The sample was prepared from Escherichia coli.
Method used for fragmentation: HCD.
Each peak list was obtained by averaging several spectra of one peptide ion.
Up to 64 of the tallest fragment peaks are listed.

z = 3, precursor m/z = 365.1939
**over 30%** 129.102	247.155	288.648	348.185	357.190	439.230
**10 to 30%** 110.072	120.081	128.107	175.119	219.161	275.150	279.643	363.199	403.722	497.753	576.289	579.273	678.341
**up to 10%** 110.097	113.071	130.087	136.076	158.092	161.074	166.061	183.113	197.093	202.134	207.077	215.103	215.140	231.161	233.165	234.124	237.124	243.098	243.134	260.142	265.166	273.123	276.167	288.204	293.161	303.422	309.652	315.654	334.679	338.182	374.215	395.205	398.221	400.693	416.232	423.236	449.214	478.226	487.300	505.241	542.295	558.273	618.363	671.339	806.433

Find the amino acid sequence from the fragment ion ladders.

Precursor m/z 365.1939, charge 3+, neutral mass 1092.560 Da.

Reading from the C-terminal end, the y series starts at water plus a proton (19.018):
y1 175.119: +156.101 = R
y2 276.167: +101.048 = T
y3 363.199: +87.032 = S
y4 478.226: +115.027 = D
y5 579.273: +101.047 = T
y6 678.341: +99.068 = V
y7 806.433: +128.092 = K
How far from the last y ion to MH+? 287.13 = maybe M + R, or T + W; order not shown

Putting the steps together: <287.13>KVTDSTR. This is not a full sequence.

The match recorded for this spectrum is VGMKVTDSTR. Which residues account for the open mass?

The gap of 287.13 is VGM, calculated 287.130.
Peptide mass: 1092.560 Da (calculated).

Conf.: 99%
Fragment annotation: {"129.102": "a2", "158.092": "y1-NH3", "175.119": "y1", "260.142": "a3", "276.167": "y2", "357.190": "b7-H2O++", "363.199": "y3", "395.205": "y7-NH3++", "398.221": "b4-H2O", "403.722": "y7++", "416.232": "b4", "478.226": "y4", "497.753": "y9++", "579.273": "y5", "678.341": "y6", "806.433": "y7"}